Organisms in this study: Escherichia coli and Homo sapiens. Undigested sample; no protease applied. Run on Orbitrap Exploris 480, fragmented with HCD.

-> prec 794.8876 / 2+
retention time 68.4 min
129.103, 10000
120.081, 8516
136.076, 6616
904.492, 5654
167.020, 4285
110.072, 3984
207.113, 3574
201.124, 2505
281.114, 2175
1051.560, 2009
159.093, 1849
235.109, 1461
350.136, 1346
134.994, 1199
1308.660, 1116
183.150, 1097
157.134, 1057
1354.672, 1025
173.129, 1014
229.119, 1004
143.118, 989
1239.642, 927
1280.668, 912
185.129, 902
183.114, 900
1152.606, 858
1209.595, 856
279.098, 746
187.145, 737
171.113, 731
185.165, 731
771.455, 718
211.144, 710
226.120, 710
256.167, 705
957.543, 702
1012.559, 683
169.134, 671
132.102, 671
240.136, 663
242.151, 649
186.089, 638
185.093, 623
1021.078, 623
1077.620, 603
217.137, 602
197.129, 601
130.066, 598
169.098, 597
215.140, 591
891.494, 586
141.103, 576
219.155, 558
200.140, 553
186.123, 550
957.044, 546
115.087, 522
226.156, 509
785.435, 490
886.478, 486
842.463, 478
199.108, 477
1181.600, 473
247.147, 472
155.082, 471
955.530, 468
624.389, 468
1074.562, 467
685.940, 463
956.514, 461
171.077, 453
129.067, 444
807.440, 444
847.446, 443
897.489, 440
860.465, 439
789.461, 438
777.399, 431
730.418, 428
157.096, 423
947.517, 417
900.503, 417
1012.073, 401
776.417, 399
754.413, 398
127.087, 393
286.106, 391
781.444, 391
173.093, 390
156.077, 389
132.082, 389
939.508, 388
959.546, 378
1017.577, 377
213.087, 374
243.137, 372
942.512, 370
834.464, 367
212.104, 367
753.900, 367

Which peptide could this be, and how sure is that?
AYDSTFPTRGLVFD 0.99

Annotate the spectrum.
immonium F (120.081) | immonium Y (136.076) | y8 (904.492) | a2 (207.113) | y2 (281.114) | y9 (1051.560) | b2 (235.109) | b3 (350.136) | b12 (1308.660) | y12 (1354.672) | y11 (1239.642) | a12 (1280.668) | y10 (1152.606) | b11 (1209.595) | y8-H2O (886.478) | a11 (1181.600) | internal PTRGLV (624.389) | y7 (807.440)

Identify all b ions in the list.
b2, b3, b11 and b12.

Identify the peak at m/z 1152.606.
Identity of m/z 1152.606: y10 - the last 10 residues (TFPTRGLVFD), charge 1+.

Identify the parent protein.
Cytosolic purine 5'-nucleotidase (NT5C2, P49902, Homo sapiens), residues 90 to 103.

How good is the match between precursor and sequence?
Theoretical m/z = 794.8857, thus error = +2.3 ppm.